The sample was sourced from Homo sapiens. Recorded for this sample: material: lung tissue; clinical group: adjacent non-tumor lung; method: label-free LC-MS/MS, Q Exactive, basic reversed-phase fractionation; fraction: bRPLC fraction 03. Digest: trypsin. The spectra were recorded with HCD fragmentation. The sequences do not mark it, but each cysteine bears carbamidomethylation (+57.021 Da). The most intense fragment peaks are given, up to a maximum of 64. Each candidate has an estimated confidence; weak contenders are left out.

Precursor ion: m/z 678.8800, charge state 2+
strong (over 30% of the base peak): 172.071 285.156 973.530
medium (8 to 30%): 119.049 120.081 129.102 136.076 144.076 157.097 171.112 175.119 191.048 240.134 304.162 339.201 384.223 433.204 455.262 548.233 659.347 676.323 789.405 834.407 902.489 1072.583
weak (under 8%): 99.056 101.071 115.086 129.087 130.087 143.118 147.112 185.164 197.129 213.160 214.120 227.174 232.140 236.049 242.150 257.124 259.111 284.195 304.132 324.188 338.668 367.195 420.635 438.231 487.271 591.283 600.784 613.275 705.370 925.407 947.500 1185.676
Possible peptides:
#1 [Carbamyl]-QLVALLKDEER (0.99)
Chemical formula: C58H101N17O20
Precursor error: +3.4 ppm
Intensity explained: 66%
Cleavages seen: 10 of 10
Observed mass: 1355.745 Da
Fragment matches:
m/z 101.07: imm Q
m/z 143.12: int VA-CO
m/z 144.08: a1
m/z 171.11: int VA
m/z 172.07: b1
m/z 175.12: y1
m/z 185.16: int LV-CO
m/z 213.16: int LV
m/z 227.17: int LL
m/z 284.20: int LVA
m/z 285.16: b2
m/z 304.16: y2
m/z 338.67: y5^2
m/z 367.20: b3-NH3
m/z 384.22: b3
m/z 433.20: y3
m/z 438.23: b4-NH3
m/z 455.26: b4
m/z 487.27: y8^2
m/z 548.23: y4
m/z 676.32: y5
m/z 789.41: y6
m/z 902.49: y7
m/z 973.53: y8
m/z 1072.58: y9
m/z 1185.68: y10